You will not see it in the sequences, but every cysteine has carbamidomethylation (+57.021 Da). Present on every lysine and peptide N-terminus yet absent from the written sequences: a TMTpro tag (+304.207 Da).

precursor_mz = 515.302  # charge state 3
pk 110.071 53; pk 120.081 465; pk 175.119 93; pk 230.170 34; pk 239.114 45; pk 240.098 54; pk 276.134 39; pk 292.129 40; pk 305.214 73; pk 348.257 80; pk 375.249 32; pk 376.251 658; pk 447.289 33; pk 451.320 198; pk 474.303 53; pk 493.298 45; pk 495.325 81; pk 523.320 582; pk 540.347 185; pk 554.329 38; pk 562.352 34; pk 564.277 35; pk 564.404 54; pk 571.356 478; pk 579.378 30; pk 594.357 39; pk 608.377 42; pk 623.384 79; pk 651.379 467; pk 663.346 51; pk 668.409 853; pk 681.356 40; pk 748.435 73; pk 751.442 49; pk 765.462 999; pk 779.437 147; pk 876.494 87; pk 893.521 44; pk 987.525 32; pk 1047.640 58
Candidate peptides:
1. AFQQPPPSVLR [99%]
Modified residues: only the fixed ones | Chemical formula: C65[13C]7H115N17[15N]2O18 | Calculated mass: 1542.8843 Da | Share of listed intensity explained: 83% | Bonds covered: 8 of 10 | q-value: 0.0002 | Residues the ladder does not order: S8-L10
Peak labels: immonium F = 120.081, y1 = 175.119, int FQ = 276.134, cleaved tag = 305.214, a1 = 348.257, b1 = 376.251, y4 = 474.303, a2 = 495.325, b2 = 523.320, y5-NH3 = 554.329, y5 = 571.356, a3 = 623.384, b3 = 651.379, y6 = 668.409, y7-NH3 = 748.435, a4 = 751.442, y7 = 765.462, b4 = 779.437, b5 = 876.494, y8 = 893.521

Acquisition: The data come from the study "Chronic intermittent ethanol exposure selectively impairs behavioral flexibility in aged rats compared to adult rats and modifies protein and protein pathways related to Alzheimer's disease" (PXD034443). Organism(s): Rattus norvegicus. Experimental condition: material: hippocampus; time: young adult (8 weeks old at start); tmt mix: ethanol gavage and water gavage rats; fraction: 8. Proteolytic enzyme: trypsin. Which instrument? Q Exactive HF.